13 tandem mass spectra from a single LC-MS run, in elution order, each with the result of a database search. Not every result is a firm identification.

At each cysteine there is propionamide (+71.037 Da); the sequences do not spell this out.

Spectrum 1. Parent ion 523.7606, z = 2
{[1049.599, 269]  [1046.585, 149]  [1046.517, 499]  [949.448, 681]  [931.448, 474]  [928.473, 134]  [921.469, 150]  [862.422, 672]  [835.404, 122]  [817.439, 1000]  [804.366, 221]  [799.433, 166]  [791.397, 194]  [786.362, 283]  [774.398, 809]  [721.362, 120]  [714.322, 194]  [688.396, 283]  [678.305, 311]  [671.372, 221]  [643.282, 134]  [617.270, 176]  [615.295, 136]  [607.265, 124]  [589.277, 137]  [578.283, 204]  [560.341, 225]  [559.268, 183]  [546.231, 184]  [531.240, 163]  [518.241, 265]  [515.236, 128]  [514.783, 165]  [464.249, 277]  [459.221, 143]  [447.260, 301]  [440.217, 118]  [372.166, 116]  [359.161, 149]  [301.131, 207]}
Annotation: -
Likeliest peptide: unknown

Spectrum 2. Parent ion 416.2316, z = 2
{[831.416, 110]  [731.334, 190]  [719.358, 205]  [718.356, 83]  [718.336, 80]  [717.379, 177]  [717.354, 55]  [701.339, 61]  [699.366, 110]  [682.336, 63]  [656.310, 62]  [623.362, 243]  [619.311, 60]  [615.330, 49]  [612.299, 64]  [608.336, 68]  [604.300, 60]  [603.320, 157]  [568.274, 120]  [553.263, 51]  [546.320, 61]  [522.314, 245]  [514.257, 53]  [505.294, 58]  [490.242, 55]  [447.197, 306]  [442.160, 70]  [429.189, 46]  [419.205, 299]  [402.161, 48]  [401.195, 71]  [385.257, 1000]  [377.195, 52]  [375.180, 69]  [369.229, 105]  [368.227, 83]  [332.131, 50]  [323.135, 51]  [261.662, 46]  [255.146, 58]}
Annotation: -
Likeliest peptide: no reliable match

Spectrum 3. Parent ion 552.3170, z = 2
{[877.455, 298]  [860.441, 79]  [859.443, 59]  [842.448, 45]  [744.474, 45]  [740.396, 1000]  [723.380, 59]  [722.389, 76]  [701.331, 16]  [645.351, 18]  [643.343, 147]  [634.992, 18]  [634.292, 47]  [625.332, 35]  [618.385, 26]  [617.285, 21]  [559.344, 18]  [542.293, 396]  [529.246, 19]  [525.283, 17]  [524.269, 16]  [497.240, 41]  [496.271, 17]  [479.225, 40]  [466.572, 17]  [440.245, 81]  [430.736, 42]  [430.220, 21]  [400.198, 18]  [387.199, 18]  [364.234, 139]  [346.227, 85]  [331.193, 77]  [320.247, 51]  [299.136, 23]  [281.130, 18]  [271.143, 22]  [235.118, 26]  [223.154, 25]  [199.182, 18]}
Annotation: -
Likeliest peptide: none found

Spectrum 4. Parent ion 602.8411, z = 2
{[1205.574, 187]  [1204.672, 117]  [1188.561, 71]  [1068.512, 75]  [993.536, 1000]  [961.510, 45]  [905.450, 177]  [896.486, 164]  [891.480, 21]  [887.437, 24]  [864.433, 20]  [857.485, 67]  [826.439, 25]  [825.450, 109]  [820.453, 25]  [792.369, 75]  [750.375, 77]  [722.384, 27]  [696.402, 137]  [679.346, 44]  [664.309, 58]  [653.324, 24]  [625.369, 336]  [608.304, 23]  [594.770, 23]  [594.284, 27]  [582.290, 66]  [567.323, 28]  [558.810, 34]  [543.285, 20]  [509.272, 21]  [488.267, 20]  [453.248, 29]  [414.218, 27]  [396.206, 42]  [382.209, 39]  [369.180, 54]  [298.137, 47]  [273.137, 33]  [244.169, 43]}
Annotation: -
Likeliest peptide: unknown

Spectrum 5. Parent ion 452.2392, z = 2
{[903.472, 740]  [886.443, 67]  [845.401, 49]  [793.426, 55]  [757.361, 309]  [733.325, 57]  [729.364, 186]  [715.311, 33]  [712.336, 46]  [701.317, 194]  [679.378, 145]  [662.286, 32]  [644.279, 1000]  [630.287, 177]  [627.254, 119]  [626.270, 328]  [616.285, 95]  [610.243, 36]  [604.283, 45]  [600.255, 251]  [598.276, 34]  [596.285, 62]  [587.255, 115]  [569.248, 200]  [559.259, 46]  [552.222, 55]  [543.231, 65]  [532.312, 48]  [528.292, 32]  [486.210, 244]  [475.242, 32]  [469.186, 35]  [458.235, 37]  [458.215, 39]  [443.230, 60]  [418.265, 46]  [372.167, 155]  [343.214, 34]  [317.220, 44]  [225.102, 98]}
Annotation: -
Likeliest peptide: unassigned

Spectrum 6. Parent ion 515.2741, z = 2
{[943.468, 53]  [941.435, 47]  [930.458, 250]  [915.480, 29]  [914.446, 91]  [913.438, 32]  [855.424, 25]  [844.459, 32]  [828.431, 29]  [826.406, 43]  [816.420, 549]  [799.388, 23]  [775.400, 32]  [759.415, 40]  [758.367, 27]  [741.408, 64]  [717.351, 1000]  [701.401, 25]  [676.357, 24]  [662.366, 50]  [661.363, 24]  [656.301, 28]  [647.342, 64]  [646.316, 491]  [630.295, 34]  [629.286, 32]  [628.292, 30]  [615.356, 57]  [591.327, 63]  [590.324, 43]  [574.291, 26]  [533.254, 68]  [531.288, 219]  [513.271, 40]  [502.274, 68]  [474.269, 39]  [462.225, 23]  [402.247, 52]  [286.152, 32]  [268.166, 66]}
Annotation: 402.247 [y3 +VQR], 531.288 [y4 +E], 646.316 [y5 +D], 717.351 [y6 +A], 816.420 [y7 +V], 930.458 [y8 +N], 628.292 [b6], 855.424 [b8 +VQ], 286.152 [y2-NH3], 513.271 [y4-H2O], 629.286 [y5-NH3], 799.388 [y7-NH3], 913.438 [y8-NH3]
Likeliest peptide: VNVADEVQR
Probability correct: 0.99
Other candidates: none in contention
Calculated mass: 1028.5251 Da
Precursor error: +8.3 ppm
Matched intensity: 70%
Stretches of unproven order: V7-Q8

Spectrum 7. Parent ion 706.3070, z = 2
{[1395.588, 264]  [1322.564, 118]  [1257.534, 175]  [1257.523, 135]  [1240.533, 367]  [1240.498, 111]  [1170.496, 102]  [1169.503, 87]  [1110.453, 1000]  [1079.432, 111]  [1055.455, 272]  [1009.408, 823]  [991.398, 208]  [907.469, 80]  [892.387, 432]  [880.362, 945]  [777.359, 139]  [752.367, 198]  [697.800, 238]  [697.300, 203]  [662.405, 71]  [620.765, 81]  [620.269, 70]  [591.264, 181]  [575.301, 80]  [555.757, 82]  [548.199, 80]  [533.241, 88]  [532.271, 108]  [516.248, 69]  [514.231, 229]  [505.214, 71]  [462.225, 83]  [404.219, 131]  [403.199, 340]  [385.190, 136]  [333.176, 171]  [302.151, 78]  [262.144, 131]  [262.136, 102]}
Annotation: -
Likeliest peptide: unknown

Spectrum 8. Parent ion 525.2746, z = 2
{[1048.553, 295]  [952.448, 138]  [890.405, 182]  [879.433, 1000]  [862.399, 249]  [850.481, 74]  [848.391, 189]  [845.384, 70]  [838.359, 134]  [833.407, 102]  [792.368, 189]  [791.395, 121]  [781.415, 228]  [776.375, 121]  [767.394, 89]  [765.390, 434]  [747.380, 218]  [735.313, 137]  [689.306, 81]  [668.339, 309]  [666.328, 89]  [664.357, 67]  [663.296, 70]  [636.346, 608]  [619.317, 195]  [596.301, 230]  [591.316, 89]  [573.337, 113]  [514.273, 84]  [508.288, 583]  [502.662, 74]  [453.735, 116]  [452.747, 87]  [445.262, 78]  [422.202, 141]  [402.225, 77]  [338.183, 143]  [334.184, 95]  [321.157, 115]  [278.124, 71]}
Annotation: 338.183 [y2 +YR], 508.288 [y4 +GL], 636.346 [y5 +Q], 765.390 [y6 +E], 879.433 [y7 +N], 321.157 [y2-NH3], 619.317 [y5-NH3], 747.380 [y6-H2O], 862.399 [y7-NH3]
Likeliest peptide: GINEQGLYR
Probability correct: 0.98
Other candidates: none in contention
Calculated mass: 1048.5302 Da
Precursor error: +4.3 ppm
Matched intensity: 47%
Stretches of unproven order: G1-I2, G6-L7, Y8-R9

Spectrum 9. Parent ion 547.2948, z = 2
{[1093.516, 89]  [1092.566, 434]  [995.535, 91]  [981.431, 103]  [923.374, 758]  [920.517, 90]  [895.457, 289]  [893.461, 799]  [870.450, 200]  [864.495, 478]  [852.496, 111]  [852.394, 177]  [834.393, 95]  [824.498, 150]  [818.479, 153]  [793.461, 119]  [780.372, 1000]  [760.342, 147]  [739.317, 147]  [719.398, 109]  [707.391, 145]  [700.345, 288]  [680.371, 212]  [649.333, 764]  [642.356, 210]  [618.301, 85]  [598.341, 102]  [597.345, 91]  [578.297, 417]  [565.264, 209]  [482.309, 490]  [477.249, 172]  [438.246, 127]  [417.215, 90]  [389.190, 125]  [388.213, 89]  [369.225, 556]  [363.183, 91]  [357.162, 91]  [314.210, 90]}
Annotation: 477.249 [y4], 578.297 [y5 +T], 649.333 [y6 +A], 780.372 [y7 +M], 893.461 [y8 +L], 314.210 [b3 +TVL], 389.190 [y3-NH3], 417.215 [LMAT internal]
Likeliest peptide: TVLMATAQMK
Probability correct: 0.95
Other candidates: none in contention
Calculated mass: 1092.5671 Da
Precursor error: +7.2 ppm
Matched intensity: 35%
Stretches of unproven order: T1-V2, A7-K10

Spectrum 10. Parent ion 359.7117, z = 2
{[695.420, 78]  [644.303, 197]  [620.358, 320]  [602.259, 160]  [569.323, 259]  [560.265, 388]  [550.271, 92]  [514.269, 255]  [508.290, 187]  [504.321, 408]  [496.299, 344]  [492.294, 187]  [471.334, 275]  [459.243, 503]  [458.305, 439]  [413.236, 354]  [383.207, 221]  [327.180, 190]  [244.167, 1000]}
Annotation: 244.167 [y2 +PK]
Likeliest peptide: TTSKGPK
Probability correct: 0.25
Other candidates: none in contention

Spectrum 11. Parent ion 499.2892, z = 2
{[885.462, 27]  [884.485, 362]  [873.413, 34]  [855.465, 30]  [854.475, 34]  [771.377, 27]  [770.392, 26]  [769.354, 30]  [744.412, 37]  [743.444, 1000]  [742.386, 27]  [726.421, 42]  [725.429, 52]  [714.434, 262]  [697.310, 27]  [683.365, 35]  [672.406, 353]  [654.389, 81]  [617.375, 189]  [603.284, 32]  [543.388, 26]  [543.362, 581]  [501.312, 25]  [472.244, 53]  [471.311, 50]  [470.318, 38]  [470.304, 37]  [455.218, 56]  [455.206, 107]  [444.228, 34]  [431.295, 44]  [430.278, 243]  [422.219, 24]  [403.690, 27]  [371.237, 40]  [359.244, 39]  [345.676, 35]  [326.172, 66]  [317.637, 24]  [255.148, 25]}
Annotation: -
Likeliest peptide: unknown

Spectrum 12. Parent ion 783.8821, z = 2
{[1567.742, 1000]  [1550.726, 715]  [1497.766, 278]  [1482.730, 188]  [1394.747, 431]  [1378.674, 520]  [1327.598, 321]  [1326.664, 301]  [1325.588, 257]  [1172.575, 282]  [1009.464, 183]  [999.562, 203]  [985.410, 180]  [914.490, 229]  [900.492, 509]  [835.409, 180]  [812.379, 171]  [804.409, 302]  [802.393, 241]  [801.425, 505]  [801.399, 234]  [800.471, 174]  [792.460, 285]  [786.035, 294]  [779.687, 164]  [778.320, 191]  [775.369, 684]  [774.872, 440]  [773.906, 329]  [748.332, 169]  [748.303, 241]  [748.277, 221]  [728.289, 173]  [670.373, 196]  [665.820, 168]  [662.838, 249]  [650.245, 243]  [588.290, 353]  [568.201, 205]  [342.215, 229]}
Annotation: -
Likeliest peptide: unassigned

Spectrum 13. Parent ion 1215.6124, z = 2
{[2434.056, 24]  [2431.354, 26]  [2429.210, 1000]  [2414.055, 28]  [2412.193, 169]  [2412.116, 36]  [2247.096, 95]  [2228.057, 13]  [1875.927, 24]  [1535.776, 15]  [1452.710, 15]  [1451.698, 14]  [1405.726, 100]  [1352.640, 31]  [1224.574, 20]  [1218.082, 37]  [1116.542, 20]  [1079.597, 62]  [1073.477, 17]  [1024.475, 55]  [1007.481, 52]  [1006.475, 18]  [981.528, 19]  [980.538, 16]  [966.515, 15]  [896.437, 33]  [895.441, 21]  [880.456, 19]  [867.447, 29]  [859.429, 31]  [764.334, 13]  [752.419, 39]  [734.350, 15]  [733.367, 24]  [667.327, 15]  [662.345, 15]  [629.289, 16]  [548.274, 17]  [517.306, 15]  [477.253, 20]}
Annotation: -
Likeliest peptide: no confident match

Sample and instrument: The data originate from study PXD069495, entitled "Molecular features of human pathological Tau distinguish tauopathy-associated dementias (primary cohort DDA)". Taxonomy: Homo sapiens. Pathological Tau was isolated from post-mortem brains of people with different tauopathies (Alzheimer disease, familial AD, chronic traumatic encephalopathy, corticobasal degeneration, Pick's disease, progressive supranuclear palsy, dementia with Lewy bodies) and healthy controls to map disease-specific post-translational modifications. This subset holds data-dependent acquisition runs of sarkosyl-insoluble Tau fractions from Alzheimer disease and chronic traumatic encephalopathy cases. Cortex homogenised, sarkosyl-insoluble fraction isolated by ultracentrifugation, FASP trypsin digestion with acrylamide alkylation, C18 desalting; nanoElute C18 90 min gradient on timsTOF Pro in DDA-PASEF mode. Conditions of this sample: material: cerebral cortex; clinical group: chronic traumatic encephalopathy; extract: sarkosyl-insoluble fraction. Digestion: trypsin. Spectrometer: timsTOF Pro.